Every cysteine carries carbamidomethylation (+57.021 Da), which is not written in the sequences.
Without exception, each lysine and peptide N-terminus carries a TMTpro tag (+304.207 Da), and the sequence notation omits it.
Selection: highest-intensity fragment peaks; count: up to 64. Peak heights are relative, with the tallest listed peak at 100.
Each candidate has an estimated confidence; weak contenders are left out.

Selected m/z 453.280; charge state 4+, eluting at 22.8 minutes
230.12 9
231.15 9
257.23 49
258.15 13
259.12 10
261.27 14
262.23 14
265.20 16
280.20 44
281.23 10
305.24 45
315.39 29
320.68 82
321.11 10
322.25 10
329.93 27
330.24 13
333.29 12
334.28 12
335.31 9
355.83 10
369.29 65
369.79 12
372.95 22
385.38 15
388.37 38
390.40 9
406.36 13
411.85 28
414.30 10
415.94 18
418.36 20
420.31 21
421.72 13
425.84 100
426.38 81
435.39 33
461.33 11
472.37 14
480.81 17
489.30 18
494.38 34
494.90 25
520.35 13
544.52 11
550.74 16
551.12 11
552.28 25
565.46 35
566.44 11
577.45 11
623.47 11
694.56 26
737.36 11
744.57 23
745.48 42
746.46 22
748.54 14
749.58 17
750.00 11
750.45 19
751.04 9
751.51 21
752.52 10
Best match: KLHEENK
Estimated confidence: 0.85
Other possibilities: nothing close
Modifications: only the fixed ones
Formula: C62[13C]21H139N15[15N]6O22
Explained intensity: 21%
Bonds covered: 5 of 6
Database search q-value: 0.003
Protein: Large subunit GTPase 1 homolog (LSG1, Q9H089)
Location: 102-108
Protein's organism: Homo sapiens
Residues whose order the peaks leave open: N6-K7
Ion assignments: 369.29 (b1 2+); 425.84 (b2 2+); 480.81 (y5 2+); 494.38 (b3 2+); 565.46 (y2); 566.44 (y2 isotope); 623.47 (b5 2+); 694.56 (y3)

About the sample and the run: Sample organism: Homo sapiens. The study examines how oxidative stress triggers dynein-driven perinuclear clustering of organelles and whether this changes dynein's protein interactions. Dynein was immunoprecipitated from human cells under oxidative stress and control conditions, and co-precipitated proteins were quantified by TMT multiplexing. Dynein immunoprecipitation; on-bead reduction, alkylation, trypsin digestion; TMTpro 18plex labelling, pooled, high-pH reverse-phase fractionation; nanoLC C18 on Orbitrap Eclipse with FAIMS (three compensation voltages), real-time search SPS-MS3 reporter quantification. The proteins underwent trypsin digestion. The fragmentation method was HCD, and the measurements were made on Orbitrap Eclipse. MS2 resolution: low (0.5 m/z tolerance).